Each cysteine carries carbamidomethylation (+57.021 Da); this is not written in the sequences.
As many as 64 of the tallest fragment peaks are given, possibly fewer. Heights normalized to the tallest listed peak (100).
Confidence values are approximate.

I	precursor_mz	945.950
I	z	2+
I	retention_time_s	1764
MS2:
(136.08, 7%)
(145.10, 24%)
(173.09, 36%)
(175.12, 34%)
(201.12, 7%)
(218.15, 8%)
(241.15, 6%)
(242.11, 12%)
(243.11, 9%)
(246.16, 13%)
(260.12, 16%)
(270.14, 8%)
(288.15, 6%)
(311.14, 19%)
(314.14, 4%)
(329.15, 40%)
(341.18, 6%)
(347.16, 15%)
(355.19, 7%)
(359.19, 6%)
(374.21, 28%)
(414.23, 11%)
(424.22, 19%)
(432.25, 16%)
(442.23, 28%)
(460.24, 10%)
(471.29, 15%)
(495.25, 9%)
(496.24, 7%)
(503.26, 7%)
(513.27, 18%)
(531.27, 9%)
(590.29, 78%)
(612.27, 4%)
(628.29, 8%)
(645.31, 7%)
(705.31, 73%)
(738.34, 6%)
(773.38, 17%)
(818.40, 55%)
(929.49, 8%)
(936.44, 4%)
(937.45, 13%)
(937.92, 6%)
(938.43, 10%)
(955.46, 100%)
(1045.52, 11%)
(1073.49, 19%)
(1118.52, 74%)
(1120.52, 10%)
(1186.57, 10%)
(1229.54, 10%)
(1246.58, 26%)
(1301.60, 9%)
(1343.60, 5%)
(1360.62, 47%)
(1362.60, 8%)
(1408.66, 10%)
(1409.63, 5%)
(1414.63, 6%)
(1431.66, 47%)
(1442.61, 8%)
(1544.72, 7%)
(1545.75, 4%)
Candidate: TASSLANQYHIDSEQAR (99%)
PTMs: none
Molecular formula: C78H123N25O30
Matched intensity: 80%
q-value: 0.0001
From protein: Exopolyphosphatase (ppx, P0AFL8)
Position in protein: 318-334
Taxon: Escherichia coli
Order not shown by the fragments: T1-A2
Peak labels:
m/z 136.08: Y immonium
m/z 145.10: a2+
m/z 173.09: b2+
m/z 175.12: y1+
m/z 201.12: int SL
m/z 242.11: b3-H2O+
m/z 243.11: int NQ
m/z 246.16: y2+
m/z 260.12: b3+
m/z 270.14: int SSL-H2O
m/z 288.15: int SSL
m/z 314.14: int ANQ
m/z 329.15: b4-H2O+
m/z 347.16: b4+
m/z 359.19: int ASSL
m/z 374.21: y3+
m/z 432.25: a5+
m/z 442.23: b5-H2O+
m/z 460.24: b5+
m/z 503.26: y4+
m/z 513.27: b6-H2O+
m/z 531.27: b6+
m/z 590.29: y5+
m/z 628.29: b7-NH3+
m/z 645.31: b7+
m/z 705.31: y6+
m/z 773.38: b8+
m/z 818.40: y7+
m/z 936.44: b9+
m/z 938.43: y8-NH3+
m/z 955.46: y8+
m/z 1073.49: b10+
m/z 1118.52: y9+
m/z 1246.58: y10+
m/z 1343.60: y11-NH3+
m/z 1360.62: y11+
m/z 1414.63: y12-NH3+
m/z 1431.66: y12+

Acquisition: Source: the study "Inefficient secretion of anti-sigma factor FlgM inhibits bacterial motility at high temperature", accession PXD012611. The sample analysed here came from Escherichia coli. Sample details: run type: fraction series; material: cells; pool: peptides of all growth temperatures (37°C and 42°C); extract: high pH reversed-phase peptide fraction. The enzyme used for digestion was trypsin. MS/MS acquired on Q Exactive.